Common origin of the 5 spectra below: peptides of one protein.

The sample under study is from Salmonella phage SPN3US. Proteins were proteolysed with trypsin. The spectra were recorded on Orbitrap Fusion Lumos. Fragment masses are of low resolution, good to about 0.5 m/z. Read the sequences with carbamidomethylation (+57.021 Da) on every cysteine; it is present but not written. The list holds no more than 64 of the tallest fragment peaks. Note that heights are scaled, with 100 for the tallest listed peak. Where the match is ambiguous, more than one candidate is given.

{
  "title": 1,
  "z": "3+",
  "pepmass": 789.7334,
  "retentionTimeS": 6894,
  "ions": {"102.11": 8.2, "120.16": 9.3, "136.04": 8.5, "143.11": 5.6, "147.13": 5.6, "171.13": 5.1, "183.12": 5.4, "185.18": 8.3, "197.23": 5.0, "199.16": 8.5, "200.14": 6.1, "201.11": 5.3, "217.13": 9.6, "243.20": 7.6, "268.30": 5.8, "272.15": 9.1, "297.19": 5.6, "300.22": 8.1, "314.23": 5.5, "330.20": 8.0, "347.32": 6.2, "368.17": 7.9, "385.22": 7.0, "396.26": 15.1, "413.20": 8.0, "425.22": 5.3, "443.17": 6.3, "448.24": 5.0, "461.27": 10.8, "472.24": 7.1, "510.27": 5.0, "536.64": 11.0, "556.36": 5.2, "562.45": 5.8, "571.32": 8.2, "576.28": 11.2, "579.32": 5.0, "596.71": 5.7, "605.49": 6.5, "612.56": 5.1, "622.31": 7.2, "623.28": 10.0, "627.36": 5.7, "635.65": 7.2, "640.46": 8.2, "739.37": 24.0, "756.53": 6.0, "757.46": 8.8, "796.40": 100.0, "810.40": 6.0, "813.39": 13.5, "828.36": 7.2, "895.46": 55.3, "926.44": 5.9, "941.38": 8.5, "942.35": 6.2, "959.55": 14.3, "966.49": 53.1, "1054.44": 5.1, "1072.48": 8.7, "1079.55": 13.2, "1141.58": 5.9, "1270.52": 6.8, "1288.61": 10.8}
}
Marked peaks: y7 = 796.40; y8 = 895.46; y9 = 966.49; y6 = 739.37; b5-NH3 = 396.26; b11 = 959.55; y10 = 1079.55; y5 = 576.28; b12^2+ = 536.64; b14 = 1288.61; y4 = 461.27; b8-NH3 = 623.28; a4 = 272.15; b12 = 1072.48; b11-H2O = 941.38; Y immonium = 136.04; b13-H2O^2+ = 571.32; b8 = 640.46; b4 = 300.22; b5 = 413.20; y3-NH3 = 330.20; b10 = 828.36; b8-H2O = 622.31; a5 = 385.22; y4-H2O = 443.17; y3 = 347.32; b10-H2O = 810.40; b13-H2O = 1141.58; y1 = 147.13; y8^2+ = 448.24; b7-NH3 = 510.27
Best match: AGNGLGGLSTMLSEIAVGYDNSLK
Confidence: near certain

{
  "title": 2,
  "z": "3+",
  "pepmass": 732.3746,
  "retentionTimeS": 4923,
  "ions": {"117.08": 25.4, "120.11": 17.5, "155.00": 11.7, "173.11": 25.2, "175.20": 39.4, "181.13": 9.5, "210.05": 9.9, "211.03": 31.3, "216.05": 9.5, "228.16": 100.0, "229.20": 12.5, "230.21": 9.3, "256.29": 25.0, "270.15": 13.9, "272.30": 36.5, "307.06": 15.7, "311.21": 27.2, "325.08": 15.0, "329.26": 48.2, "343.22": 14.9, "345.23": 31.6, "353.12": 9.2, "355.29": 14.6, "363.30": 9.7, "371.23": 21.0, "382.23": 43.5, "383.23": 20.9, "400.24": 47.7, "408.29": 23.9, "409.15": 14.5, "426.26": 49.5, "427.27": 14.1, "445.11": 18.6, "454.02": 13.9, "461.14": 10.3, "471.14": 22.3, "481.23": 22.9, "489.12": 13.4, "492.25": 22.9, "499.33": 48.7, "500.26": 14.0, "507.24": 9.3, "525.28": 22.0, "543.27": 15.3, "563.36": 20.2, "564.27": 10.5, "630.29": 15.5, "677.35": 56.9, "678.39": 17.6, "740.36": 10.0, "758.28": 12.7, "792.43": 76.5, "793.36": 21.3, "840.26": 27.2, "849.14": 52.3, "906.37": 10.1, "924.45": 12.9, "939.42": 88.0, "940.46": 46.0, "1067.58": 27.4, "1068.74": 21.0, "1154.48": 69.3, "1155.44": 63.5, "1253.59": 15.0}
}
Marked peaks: b2 = 228.16; y8 = 939.42; y7 = 792.43; y10 = 1154.48; y10 13C = 1155.44; y6 = 677.35; y16^2+ = 849.14; b5 = 499.33; b3 = 329.26; b4 = 400.24; y8 13C = 940.46; b4-H2O = 382.23; y1 = 175.20; y3 = 345.23; y9 = 1067.58; b3-H2O = 311.21; y3^2+ = 173.11; y4 = 492.25; b5-H2O = 481.23; y7 13C = 793.36; y9 13C = 1068.74; y5 = 563.36; y6 13C = 678.39; F immonium = 120.11; y11 = 1253.59; b5 13C = 500.26; y2-H2O = 270.15; b10-H2O = 924.45; b2-H2O = 210.05
Best match: VQTAVPGTSTVSQFDNAFGIR
Confidence: near certain

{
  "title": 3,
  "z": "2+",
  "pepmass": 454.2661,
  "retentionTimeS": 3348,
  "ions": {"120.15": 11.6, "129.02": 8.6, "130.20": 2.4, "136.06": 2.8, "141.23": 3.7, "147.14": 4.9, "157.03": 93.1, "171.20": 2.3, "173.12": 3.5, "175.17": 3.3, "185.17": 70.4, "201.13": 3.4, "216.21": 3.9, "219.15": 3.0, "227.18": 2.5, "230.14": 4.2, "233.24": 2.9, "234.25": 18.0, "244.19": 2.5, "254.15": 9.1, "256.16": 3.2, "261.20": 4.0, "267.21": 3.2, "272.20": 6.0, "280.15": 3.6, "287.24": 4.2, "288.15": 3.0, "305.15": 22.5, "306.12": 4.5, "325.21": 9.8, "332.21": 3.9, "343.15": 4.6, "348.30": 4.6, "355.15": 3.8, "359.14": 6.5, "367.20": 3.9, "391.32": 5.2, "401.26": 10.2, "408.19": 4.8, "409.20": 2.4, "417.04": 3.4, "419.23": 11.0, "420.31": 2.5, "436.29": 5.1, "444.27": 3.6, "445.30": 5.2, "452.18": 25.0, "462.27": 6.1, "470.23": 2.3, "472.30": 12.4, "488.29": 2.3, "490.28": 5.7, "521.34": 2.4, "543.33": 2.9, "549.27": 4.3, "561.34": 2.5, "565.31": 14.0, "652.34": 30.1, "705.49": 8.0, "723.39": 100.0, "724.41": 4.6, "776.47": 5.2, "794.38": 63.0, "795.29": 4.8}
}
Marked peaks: y7 = 723.39; a2 = 157.03; b2 = 185.17; y8 = 794.38; y6 = 652.34; y4 = 452.18; y3 = 305.15; y2 = 234.25; y5 = 565.31; F immonium = 120.15; b4-H2O = 325.21; y1-H2O = 129.02; y8-H2O = 776.47; y1 = 147.14; y8 13C = 795.29; y7 13C = 724.41; b4 = 343.15; y3-H2O = 287.24; y2-H2O = 216.21; b3 = 256.16
Best match: LAASLFASK
Confidence: near certain

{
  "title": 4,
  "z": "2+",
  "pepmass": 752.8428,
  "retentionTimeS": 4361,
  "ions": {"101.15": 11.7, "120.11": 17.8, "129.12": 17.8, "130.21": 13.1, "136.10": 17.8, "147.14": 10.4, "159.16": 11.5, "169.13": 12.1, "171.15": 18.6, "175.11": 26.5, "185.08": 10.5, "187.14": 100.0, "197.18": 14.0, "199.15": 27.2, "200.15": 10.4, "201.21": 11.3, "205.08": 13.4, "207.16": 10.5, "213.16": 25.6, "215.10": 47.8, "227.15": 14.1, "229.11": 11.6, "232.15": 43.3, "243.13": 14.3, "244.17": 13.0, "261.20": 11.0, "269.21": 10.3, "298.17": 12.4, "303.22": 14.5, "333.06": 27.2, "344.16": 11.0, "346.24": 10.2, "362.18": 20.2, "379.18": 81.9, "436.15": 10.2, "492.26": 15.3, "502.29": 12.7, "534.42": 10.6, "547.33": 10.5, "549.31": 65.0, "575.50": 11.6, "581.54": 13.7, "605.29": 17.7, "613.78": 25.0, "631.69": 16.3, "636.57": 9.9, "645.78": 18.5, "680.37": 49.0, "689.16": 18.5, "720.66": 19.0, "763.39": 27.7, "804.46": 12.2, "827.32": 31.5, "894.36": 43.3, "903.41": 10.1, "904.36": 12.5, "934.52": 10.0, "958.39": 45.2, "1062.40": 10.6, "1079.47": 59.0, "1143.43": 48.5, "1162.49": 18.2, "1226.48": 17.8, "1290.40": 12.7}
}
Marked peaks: a2 = 187.14; y3 = 379.18; y5 = 549.31; y6 = 680.37; y10 = 1143.43; b2 = 215.10; y8 = 958.39; y2 = 232.15; y7 = 827.32; y1 = 175.11; b3 = 362.18; y11^2+ = 645.78; F immonium = 120.11; y4 = 492.26; b2-H2O = 197.18; y11 = 1290.40; b3-H2O = 344.16; b5 = 547.33
Best match: TLM(ox)GQMM(ox)MGIFGR
Confidence: very likely
Could also be: TLM(ox)GQM(ox)MMGIFGR (long shot)

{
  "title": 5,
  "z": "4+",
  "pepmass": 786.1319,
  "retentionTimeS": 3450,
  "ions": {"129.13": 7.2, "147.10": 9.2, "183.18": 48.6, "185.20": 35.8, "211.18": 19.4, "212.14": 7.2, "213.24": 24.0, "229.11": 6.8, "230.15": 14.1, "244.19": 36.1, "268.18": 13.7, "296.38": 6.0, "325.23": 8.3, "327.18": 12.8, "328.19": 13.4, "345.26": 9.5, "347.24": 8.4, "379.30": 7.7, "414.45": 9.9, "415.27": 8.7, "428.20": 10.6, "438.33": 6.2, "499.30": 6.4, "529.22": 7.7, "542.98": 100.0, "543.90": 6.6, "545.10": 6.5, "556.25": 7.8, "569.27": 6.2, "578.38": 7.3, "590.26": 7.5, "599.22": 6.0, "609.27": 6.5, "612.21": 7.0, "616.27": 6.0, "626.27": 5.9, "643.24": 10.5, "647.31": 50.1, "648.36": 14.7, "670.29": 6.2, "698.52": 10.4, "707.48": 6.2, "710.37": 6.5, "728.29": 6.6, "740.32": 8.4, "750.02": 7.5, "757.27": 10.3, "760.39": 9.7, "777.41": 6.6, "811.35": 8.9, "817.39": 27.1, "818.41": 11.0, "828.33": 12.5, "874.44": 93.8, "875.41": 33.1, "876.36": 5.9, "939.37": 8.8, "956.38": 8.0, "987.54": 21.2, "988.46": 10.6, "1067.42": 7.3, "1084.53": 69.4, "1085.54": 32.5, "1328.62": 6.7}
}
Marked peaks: y11^2+ or b10^2+ = 542.98; y9 = 874.44; y11 = 1084.53; y6 = 647.31; a2 = 185.20; y9 13C = 875.41; y11 13C = 1085.54; y8 = 817.39; b2 = 213.24; y10 = 987.54; y6 13C = 648.36; b3 = 328.19; b8 = 828.33; y8 13C = 818.41; y10 13C = 988.46; b6 = 643.24; b7 = 757.27; y7 = 760.39; y1 = 147.10; b8-NH3 = 811.35; b9-NH3 = 939.37; y3 = 347.24; b7-NH3 = 740.32; b9 = 956.38; b5 = 529.22; y5 = 590.26; y12^2+ = 578.38; b10-NH3 = 1067.42; y1-H2O = 129.13; y2-NH3 = 229.11; b6-NH3 = 626.27
Best match: IVDSNNNAQQNNTQTQDTAPLGGLGNETVK
Confidence: near certain

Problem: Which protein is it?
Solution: Uncharacterized protein (SPN3US_0022, G5DEB5).

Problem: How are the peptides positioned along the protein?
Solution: IVDSNNNAQQNNTQTQDTAPLGGLGNETVK (4-33), VQTAVPGTSTVSQFDNAFGIR (34-54), TLMGQMMMGIFGR (182-194), AGNGLGGLSTMLSEIAVGYDNSLK (391-414), LAASLFASK (529-537).

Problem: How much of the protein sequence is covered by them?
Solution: Covered: 97 of 617 residues = 16%.